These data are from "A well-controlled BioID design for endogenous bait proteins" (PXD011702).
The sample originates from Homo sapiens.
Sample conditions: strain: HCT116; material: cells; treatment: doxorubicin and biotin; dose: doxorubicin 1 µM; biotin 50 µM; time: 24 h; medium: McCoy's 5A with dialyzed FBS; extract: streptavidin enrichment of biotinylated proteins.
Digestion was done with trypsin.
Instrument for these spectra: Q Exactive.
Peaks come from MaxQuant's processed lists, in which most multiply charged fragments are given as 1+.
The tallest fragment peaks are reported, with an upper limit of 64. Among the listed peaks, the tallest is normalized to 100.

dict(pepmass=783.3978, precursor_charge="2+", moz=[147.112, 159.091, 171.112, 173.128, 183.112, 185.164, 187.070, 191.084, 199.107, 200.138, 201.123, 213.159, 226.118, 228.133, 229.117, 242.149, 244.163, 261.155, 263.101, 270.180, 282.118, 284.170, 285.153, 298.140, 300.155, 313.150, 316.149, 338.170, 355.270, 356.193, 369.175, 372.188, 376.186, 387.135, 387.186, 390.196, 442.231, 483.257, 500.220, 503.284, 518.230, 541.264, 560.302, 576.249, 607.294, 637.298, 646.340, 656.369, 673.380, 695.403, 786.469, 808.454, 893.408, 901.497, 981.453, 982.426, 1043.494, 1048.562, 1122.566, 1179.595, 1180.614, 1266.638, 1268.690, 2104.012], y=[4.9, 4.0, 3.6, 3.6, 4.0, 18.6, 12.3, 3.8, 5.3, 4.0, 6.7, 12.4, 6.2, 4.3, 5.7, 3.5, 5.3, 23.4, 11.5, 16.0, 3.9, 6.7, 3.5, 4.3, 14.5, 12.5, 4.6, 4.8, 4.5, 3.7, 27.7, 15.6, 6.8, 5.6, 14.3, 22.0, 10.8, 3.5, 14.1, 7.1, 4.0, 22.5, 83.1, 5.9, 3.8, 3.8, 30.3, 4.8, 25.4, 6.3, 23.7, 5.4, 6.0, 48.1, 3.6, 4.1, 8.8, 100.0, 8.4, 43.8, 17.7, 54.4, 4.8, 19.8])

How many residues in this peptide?
Number of residues: 14.

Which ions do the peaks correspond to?
147.11 (y1 +K), 261.16 (y2 +N), 390.20 (y3 +E), 503.28 (y4 +L), 560.30 (y5 +G), 673.38 (y6 +I), 786.47 (y7 +L), 901.50 (y8 +D), 1048.56 (y9 +F), 1179.60 (y10 +M), 1266.64 (y11 +S), 187.07 (b2 +AD), 300.16 (b3 +L), 387.19 (b4 +S), 518.23 (b5 +M), 893.41 (b8 +FDL), 372.19 (y3-H2O), 369.18 (b4-H2O), 500.22 (b5-H2O), 171.11 (int(IG)), 173.13 (int(LS-CO)), 183.11 (int(LS-H2O)), 201.12 (int(LS)), 229.12 (int(DL)), 263.10 (int(FD)), 298.14 (int(DLS-H2O)), 316.15 (int(DLS)), 376.19 (int(FDL))

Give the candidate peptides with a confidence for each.
1) ADLSMFDLIGLENK (confidence 0.99)

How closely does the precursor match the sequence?
From the calculated m/z, 783.3976, an error of +0.2 ppm follows.